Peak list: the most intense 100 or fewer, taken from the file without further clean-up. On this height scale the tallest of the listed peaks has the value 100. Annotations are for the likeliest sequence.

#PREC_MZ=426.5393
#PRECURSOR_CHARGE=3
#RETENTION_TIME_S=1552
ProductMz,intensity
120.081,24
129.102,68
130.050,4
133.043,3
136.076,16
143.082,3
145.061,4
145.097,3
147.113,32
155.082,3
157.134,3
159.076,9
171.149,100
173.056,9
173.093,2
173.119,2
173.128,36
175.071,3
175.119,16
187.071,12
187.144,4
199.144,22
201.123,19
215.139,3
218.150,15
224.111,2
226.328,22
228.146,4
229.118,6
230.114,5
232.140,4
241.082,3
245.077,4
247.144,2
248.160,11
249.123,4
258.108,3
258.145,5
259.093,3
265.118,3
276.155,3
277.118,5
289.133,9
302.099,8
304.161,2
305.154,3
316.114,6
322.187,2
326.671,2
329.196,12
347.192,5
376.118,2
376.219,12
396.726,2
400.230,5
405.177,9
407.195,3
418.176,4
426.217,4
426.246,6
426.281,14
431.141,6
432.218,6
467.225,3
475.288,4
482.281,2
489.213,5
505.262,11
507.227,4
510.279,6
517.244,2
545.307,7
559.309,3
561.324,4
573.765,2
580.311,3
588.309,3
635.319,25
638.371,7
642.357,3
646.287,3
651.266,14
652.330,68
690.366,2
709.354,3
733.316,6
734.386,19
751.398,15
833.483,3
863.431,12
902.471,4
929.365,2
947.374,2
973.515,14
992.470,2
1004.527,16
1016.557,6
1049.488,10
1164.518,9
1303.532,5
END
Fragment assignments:
147.113	y1
218.150	y2
347.192	y3
475.288	y4
635.319	y5
734.386	y6
863.431	y7
432.218	y7++
992.470	y8
1049.488	y9
1164.518	y10
229.118	b2
129.102	y1-H2O
201.123	a2
258.145	a3
133.043	Imm-C(cam)
Candidates:
1. LDGEEVC(+57.02)KEAK (99%)
Modified residues: carbamidomethylation on C7; Calculated monoisotopic mass: 1276.5969 Da; Error: -0.7 ppm; Intensity explained: 26%; Protein match: Drebrin (Dbn1, Q07266); Protein's organism: Rattus norvegicus; Precursor neutral mass: 1276.596 Da
Probably mixed in: RAPGQKPGPDLTSAPGR (4+), giving y1 175.119, b2 228.146, y2 232.140, y3 329.196, y4 400.230, b5 510.279, y6 588.309, b6 638.371, b10 1004.527

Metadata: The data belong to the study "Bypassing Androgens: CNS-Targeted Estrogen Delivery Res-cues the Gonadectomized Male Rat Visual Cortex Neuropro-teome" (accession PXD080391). The sample under study is from Rattus norvegicus. Experimental condition: strain: Brown Norway; material: visual cortex; treatment: orchiectomy. The protease used was trypsin. Instrument of acquisition: Orbitrap Exploris 480.